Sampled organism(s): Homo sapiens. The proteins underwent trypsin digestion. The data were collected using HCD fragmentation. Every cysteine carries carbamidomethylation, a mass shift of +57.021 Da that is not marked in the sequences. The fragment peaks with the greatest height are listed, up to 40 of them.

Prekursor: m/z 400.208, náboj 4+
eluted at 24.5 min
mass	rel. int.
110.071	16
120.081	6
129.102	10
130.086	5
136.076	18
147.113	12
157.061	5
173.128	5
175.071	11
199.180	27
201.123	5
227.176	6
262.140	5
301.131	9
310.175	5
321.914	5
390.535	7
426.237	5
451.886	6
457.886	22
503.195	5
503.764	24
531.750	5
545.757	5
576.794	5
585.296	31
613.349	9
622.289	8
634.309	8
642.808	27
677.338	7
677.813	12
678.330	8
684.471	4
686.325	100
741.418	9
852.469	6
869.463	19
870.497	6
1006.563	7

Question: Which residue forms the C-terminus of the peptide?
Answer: The residue is lysine (K).

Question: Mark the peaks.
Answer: y1 = 147.113, y2 = 310.175, y4 = 613.349, y6 = 869.463, y7^2+ = 503.764, y8^2+ = 585.296, y8^3+ = 390.535, y9^2+ = 642.808, y10^2+ = 686.325, y10^3+ = 457.886, b2 = 227.176, y1-H2O = 129.102, y1-NH3 = 130.086, y10-NH3^2+ = 677.813, a2 = 199.180, int(IS-CO) = 173.128, int(IS) = 201.123, int(YH) = 301.131, imm H = 110.071, imm F = 120.081, imm Y = 136.076

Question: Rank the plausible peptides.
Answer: IISDYHQQFRYK
Match probability: 0.99
Next best: none found

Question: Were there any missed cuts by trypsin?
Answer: After R10; 1 in total.

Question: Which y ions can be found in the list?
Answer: y1, y2, y4, y6, y7, y8, y9 and y10.

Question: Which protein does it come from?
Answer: Apolipoprotein B-100 (APOB, P04114), residues 4487 to 4498.

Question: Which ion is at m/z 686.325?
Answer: m/z 686.325 corresponds to y10^2+, i.e. the last 10 residues (SDYHQQFRYK), charge 2+.